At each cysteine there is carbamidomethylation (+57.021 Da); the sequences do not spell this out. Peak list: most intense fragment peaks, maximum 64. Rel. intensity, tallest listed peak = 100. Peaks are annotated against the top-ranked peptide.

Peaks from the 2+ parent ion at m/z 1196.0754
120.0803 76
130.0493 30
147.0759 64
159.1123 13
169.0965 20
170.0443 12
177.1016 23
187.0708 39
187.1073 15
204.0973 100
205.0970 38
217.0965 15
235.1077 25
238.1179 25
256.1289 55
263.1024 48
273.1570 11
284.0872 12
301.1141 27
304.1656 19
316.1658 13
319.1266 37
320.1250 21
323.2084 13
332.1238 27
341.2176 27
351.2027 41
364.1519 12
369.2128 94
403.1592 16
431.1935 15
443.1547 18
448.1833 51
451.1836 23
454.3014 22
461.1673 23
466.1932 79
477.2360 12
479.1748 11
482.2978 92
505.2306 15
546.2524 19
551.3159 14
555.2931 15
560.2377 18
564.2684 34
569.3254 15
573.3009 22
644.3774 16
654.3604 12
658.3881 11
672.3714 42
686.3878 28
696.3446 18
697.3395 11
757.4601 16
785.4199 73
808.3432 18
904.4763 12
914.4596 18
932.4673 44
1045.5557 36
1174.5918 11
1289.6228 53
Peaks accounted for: y1 = 147.0759 | y2 = 204.0973 | y3 = 319.1266 | y4 = 466.1932 | b2 = 205.0970 | b3 = 304.1656 | b7 = 672.3714 | y1-NH3 = 130.0493 | y2-NH3 = 187.0708 | y3-H2O = 301.1141 | y4-H2O = 448.1833 | b7-H2O = 654.3604 | a2 = 177.1016 | a7 = 644.3774 | internal PAS-H2O = 238.1179 | internal PAS = 256.1289 | internal FDG = 320.1250 | internal TDF = 364.1519 | internal PASL = 369.2128 | internal STDF = 451.1836 | internal TDFI = 477.2360 | internal EDFS = 479.1748 | internal PASLI = 482.2978 | internal DFIE = 505.2306 | internal PASLIS = 569.3254 | immonium F = 120.0803
Likeliest peptide: GFVPASLISTDFIEDFSVFDGQ
Certainty: 90%
Modifications: none; Molecular formula: C111H159N23O36; Matched intensity: 55%; Backbone bonds with an ion: 7 of 21; Protein match: Small ribosomal subunit protein bS1 (rpsA, Q99U14); Measured neutral mass: 2390.136 Da; Termini: one end was not made by the enzyme; Order not shown by the fragments: G1-F2, P4-L7, I8-V18

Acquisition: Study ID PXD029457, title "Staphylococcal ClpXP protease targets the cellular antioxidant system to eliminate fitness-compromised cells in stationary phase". Sample from Staphylococcus aureus. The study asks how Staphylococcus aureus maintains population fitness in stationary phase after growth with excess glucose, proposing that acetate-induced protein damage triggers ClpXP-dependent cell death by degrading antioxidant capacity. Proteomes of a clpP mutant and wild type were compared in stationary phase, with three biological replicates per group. Protein digestion was performed with trypsin. The instrument in this experiment was Orbitrap Fusion Lumos.